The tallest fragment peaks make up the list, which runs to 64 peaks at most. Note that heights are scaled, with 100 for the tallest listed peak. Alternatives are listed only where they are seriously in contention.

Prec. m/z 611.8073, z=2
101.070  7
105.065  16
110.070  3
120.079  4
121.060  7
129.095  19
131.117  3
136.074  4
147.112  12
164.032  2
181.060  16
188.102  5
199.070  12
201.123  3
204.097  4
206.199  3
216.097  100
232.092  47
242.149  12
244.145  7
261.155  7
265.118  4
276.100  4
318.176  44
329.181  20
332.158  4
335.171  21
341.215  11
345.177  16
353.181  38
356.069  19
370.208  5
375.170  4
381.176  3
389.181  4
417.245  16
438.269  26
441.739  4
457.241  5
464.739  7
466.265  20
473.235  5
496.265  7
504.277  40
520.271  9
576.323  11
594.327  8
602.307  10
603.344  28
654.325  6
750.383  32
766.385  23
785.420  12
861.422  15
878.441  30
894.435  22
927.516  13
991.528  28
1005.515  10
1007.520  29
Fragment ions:
147.112 → y1 +K
261.155 → y2 +N
318.176 → y3 +G
417.245 → y4 +V
504.277 → y5 +S
603.344 → y6 +V
766.385 → y7 +M(+31.99)
894.435 → y8 +Q
1007.520 → y9 +L
216.097 → b2 +SQ
329.181 → b3 +L
457.241 → b4 +Q
199.070 → b2-17
188.102 → a2
242.149 → internal QL
370.208 → internal QLQ
101.070 → Imm-Q
ID: SQLQM(+31.99)VSVGNK
P(correct): 0.90
Modified residues: dioxidation on M5 | Chemical formula: C49H87N15O19S | Precursor error: -1.9 ppm | Explained intensity: 43% | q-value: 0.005 | Precursor neutral mass: 1221.600 Da | Residues whose order the peaks leave open: S1-Q2

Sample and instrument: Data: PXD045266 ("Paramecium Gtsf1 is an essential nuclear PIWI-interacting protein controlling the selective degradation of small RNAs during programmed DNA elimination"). The analysed material came from Paramecium triaurelia. The sample: strain: 51; material: whole cells; time: about 1.5 h before onset of autogamy; extract: anti-FLAG immunoprecipitation. The peptides result from digestion with trypsin. The instrument used was LTQ Orbitrap Elite.